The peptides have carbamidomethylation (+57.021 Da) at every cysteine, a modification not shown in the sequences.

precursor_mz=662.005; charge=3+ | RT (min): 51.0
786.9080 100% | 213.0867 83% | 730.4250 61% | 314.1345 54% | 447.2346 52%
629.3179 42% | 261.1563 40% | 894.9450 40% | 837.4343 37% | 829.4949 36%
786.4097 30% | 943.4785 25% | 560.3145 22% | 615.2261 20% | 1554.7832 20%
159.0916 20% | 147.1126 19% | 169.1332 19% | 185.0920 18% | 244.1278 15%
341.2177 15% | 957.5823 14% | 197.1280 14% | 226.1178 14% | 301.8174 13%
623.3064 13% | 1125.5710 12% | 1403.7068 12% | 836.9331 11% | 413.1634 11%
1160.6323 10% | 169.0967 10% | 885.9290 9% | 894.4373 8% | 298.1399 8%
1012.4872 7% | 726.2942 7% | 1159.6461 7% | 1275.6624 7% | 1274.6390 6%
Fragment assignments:
147.1126: y1
261.1563: y2
447.2346: y3
560.3145: y4
730.4250: y6
829.4949: y7
957.5823: y8
1159.6461: y10
1403.7068: y12
786.4097: y14++
836.9331: y15++
894.4373: y16++
197.1280: b2
244.1278: y2-NH3
629.3179: y11-NH3++
1554.7832: y14-NH3
885.9290: y16-NH3++
169.1332: a2
169.0967: internal PA
185.0920: internal PD-CO
213.0867: internal PD
298.1399: internal PAE
314.1345: internal PDT
413.1634: internal PAED
615.2261: internal PAEDSD
159.0916: immonium W
Best candidate: VPDTPAEDSDKVGLIWNK
Conf.: 0.99
PTMs: none
Chemical formula: C88H138N22O30
Theoretical neutral mass: 1982.9949 Da
Matched intensity: 68%
Cleavages seen: 12 of 17
Species: Sordaria macrospora
Precursor neutral mass: 1982.993 Da

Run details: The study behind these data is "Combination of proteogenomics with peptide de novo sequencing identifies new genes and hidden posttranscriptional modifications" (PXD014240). The biological source of the sample is Sordaria macrospora. The sample: strain: R19027 (wild type); genotype: wild type; genome: PRJNA391581; material: mycelium; time: 7 days; medium: BMM liquid medium; method: trypsin digestion, pH 8. Digestion was done with trypsin.